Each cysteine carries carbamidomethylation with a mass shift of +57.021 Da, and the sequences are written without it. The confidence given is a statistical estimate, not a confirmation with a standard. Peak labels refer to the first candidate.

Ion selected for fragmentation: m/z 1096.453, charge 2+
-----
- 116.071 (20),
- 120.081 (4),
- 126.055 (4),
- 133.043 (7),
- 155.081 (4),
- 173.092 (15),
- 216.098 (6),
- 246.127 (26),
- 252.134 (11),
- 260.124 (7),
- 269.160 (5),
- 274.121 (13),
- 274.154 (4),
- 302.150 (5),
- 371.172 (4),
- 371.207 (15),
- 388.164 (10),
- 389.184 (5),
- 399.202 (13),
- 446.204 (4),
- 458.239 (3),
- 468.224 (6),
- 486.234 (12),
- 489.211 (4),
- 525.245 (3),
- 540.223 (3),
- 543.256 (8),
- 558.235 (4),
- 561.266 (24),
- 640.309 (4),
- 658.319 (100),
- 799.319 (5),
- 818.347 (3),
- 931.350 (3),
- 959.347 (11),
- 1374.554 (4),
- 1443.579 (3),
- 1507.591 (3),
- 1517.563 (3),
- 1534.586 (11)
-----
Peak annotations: 116.071 [y1], 173.092 [y2], 260.124 [y3], 561.266 [y6], 658.319 [y7], 818.347 [y8], 274.121 [b2], 388.164 [b3], 489.211 [b4], 1374.554 [b12], 1534.586 [b13], 155.081 [y2-18], 389.184 [y4-18], 446.204 [y5-18], 543.256 [y6-18], 640.309 [y7-18], 558.235 [b5-18], 1517.563 [b13-17], 133.043 [a1], 246.127 [a2], 216.098 [int NT], 252.134 [int PPG], 302.150 [int PGF], 399.202 [int PPGF], 486.234 [int PPGFS], 120.081 [Imm-F]
Peptide: CINTSPGFHCEACPPGFSGP (90%)
Mods: only the fixed ones; Formula: C93H134N26O30S3; Matched intensity: 82%; Termini: one end was not made by the enzyme

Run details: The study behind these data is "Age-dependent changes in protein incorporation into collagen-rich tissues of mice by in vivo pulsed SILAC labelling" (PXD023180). Source species: Mus musculus. Digestion protease: trypsin. Peptides were fragmented with HCD.